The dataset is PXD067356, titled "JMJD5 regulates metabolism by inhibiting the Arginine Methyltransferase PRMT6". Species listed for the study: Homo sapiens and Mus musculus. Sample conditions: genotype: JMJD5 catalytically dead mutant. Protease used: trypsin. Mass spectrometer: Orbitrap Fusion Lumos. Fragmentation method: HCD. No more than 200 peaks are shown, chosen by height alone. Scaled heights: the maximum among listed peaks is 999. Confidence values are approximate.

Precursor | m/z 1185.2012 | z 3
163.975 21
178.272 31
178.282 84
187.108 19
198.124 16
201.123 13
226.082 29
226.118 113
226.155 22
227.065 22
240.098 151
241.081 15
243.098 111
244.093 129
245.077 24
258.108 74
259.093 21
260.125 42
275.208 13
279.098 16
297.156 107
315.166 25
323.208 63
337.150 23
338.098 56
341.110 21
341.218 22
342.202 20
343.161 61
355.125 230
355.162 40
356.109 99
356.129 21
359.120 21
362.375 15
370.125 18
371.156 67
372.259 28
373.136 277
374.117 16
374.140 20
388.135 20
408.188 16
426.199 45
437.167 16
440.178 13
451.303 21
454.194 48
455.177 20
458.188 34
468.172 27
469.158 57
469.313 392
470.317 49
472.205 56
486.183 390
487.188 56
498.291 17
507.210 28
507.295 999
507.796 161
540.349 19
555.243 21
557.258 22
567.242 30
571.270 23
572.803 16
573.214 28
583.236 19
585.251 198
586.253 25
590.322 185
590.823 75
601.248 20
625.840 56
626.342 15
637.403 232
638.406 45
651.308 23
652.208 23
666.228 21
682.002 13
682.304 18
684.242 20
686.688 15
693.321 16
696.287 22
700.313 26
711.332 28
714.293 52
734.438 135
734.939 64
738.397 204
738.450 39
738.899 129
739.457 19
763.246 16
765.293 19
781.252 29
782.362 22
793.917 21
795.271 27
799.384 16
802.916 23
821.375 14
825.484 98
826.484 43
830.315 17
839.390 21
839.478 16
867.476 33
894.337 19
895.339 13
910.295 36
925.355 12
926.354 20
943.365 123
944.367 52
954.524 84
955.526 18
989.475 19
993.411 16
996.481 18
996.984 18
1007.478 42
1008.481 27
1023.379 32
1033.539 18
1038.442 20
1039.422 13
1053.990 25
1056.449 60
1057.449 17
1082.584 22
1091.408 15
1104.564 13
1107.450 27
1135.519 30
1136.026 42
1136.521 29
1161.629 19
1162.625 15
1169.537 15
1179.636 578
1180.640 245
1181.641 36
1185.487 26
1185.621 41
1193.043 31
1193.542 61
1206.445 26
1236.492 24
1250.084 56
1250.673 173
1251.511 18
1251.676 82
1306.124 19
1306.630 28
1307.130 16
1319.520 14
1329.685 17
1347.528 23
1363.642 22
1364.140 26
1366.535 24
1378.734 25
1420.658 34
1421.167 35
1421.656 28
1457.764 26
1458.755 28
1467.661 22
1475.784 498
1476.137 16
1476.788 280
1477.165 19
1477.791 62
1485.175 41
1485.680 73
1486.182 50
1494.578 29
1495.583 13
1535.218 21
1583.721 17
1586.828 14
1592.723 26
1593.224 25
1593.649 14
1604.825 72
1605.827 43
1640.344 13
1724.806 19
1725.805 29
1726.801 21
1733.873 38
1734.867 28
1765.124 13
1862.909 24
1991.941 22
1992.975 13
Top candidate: (+42.01)-AEQDVENDLLDYDEEEEPQAPQESTPAPPKK
Match confidence: 0.99
Modifications: acetylation on the N-terminus; Chemical formula: C151H229N37O62; Calculated mass: 3552.5904 Da; Mass error: -2.4 ppm; Bond coverage: 28 of 30; Source protein: ATP-dependent RNA helicase DDX39A (DDX39A, O00148); Species: Homo sapiens; Neutral mass: 3552.582 Da; Order not fixed by the main ion series: A1-E2
Assignments:
| m/z | ion |
|---|---|
| 198.124 | PQ-CO internal |
| 226.118 | PQ internal |
| 226.155 | PK internal |
| 227.065 | DE-H2O internal |
| 240.098 | EQ-H2O internal |
| 241.081 | EE-H2O internal |
| 243.098 | b2 |
| 244.093 | QD internal |
| 245.077 | DE internal |
| 258.108 | EQ internal |
| 259.093 | EE internal |
| 275.208 | y2 |
| 279.098 | DY internal |
| 297.156 | PQA internal |
| 323.208 | PPK internal |
| 337.150 | EPQ-H2O internal |
| 341.110 | END-H2O internal |
| 342.202 | DLL internal |
| 343.161 | a3 |
| 355.125 | EQD-H2O internal |
| 355.162 | EPQ internal |
| 356.109 | DEE-H2O internal |
| 356.129 | EQD-H2O internal isotope |
| 359.120 | END internal |
| 370.125 | EEE-H2O internal |
| 371.156 | b3 |
| 372.259 | y3 |
| 373.136 | EQD internal |
| 374.117 | DEE internal |
| 374.140 | EQD internal isotope |
| 388.135 | EEE internal |
| 426.199 | EPQA internal |
| 451.303 | y4-H2O |
| 458.188 | a4 |
| 468.172 | b4-H2O |
| 469.158 | b4-NH3 |
| 469.313 | y4 |
| 470.317 | y4 isotope |
| 472.205 | EQDV internal |
| 486.183 | b4 |
| 487.188 | b4 isotope |
| 507.210 | LDYD internal |
| 540.349 | y5 |
| 557.258 | a5 |
| 567.242 | b5-H2O |
| 585.251 | b5 |
| 586.253 | b5 isotope |
| 590.322 | y11++ |
| 590.823 | y11++ isotope |
| 625.840 | y12++ |
| 626.342 | y12++ isotope |
| 637.403 | y6 |
| 638.406 | y6 isotope |
| 651.308 | PQAPQE internal |
| 696.287 | b6-H2O |
| 714.293 | b6 |
| 738.397 | y14++ |
| 738.450 | y7 |
| 738.899 | y14++ isotope |
| 739.457 | y7 isotope |
| 793.917 | y15-H2O++ |
| 802.916 | y15++ |
| 825.484 | y8 |
| 826.484 | y8 isotope |
| 925.355 | b8-H2O |
| 943.365 | b8 |
| 944.367 | b8 isotope |
| 954.524 | y9 |
| 955.526 | y9 isotope |
| 996.481 | y18++ |
| 996.984 | y18++ isotope |
| 1038.442 | b9-H2O |
| 1039.422 | b9-NH3 |
| 1053.990 | y19++ |
| 1056.449 | b9 |
| 1057.449 | b9 isotope |
| 1082.584 | y10 |
| 1135.519 | y20++ |
| 1136.026 | y20++ isotope |
| 1136.521 | y20++ 2nd isotope |
| 1161.629 | y11-H2O |
| 1162.625 | y11-H2O isotope |
| 1169.537 | b10 |
| 1179.636 | y11 |
| 1180.640 | y11 isotope |
| 1181.641 | y11 2nd isotope |
| 1193.043 | y21++ |
| 1193.542 | y21++ isotope |
| 1250.673 | y12 |
| 1251.676 | y12 isotope |
| 1306.124 | y23++ |
| 1306.630 | y23++ isotope |
| 1307.130 | y23++ 2nd isotope |
| 1363.642 | y24++ |
| 1364.140 | y24++ isotope |
| 1378.734 | y13 |
| 1420.658 | y25++ |
| 1421.167 | y25++ isotope |
| 1457.764 | y14-H2O |
| 1458.755 | y14-NH3 |
| 1475.784 | y14 |
| 1476.788 | y14 isotope |
| 1477.791 | y14 2nd isotope |
| 1485.175 | y26++ |
| 1485.680 | y26++ isotope |
| 1486.182 | y26++ 2nd isotope |
| 1583.721 | y28-NH3++ |
| 1586.828 | y15-H2O |
| 1604.825 | y15 |
| 1605.827 | y15 isotope |
| 1733.873 | y16 |
| 1734.867 | y16 isotope |
| 1862.909 | y17 |
| 1991.941 | y18 |